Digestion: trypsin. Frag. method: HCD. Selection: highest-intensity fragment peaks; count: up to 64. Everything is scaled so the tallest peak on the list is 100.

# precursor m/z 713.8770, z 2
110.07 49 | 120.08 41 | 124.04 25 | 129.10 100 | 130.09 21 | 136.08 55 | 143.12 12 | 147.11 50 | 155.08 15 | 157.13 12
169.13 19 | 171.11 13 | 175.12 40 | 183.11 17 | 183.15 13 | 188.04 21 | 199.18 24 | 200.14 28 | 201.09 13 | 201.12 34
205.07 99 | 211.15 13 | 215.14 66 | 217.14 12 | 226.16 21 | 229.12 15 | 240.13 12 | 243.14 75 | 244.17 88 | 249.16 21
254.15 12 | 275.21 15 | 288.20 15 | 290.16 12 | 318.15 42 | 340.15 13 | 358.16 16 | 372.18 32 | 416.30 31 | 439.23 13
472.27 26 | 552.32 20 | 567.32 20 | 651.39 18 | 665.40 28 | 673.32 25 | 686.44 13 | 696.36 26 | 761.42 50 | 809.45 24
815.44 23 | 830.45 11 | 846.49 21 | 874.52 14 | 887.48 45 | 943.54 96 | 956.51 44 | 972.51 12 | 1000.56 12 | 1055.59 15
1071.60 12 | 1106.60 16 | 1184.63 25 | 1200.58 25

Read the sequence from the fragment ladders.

The precursor is at m/z 713.8770, its charge is 2+, and its neutral mass is 1425.739 Da.

Stepping through the y ions from the C-terminus, beginning from water plus a proton (19.018):
y1 147.11: +128.09 = K
y2 275.21: +128.10 = K
y4 567.32: +292.11 = a gap that could be E + Y
y5 696.36: +129.04 = E
y6 809.45: +113.09 = L/I
y7 956.51: +147.06 = F
y8 1055.59: +99.08 = V
y9 1184.63: +129.04 = E
What remains between the final y ion and the whole peptide (MH+)? 242.12 = a gap that could be E + L/I, or N + Q

b series, read from the N-terminus, beginning at a proton (1.007):
b2 243.14: +242.13 = a gap that could be E + L/I, or K + N
b3 372.18: +129.04 = E

Combined: (242.13 Da)EVFLE(292.11 Da)KK. These steps give only the mass of each gap. Read L as L or I.

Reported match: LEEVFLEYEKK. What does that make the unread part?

Gap 242.13 -> LE (242.127)
Gap 292.11 -> YE (292.106)
Peptide mass: 1425.739 Da (calculated).

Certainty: very high, 99%
Annotation: immonium F = 120.08, y1-H2O = 129.10, y1-NH3 = 130.09, immonium Y = 136.08, y1 = 147.11, a2 = 215.14, b2 = 243.14, y2 = 275.21, internal-EEV-H2O = 340.15, internal-EEV = 358.16, b3 = 372.18, y4 = 567.32, y5 = 696.36, y6 = 809.45, y7 = 956.51, y8 = 1055.59, y9 = 1184.63